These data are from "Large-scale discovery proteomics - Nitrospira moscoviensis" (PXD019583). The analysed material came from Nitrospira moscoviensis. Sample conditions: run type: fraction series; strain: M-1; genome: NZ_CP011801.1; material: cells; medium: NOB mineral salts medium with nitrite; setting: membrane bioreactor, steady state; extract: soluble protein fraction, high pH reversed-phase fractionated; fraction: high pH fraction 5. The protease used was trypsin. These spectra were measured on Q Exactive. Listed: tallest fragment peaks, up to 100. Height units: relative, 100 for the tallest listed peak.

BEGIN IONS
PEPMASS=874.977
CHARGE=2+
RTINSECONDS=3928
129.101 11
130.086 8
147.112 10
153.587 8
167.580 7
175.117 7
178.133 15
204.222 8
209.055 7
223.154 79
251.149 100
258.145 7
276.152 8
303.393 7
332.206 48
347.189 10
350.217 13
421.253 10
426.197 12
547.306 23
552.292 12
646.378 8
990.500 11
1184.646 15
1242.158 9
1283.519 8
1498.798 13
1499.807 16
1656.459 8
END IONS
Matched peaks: y1 +K = 147.11 | y2 +E = 276.15 | y3 +A = 347.19 | y5 +SL = 547.31 | y6 +V = 646.38 | y11 = 1184.65 | y15 = 1498.80 | b2 +HL = 251.15 | b3 +V = 350.22 | b4 +A = 421.25 | b10 = 990.50 | b11++ +I = 552.29 | y1-H2O = 129.10 | y1-NH3 = 130.09 | y2-H2O = 258.15 | b3-H2O = 332.21 | a2 = 223.15 | PAEQ internal = 426.20 | y15 isotope = 1499.81
Possible identities:
1. HLVAGSPAEQIVSLAEK	99%
Formula: C77H129N21O25; Intensity explained: 83%; Protein: Putative Universal stress protein (NITMOv2_3831, A0A0K2GGY3); Neutral mass: 1747.939 Da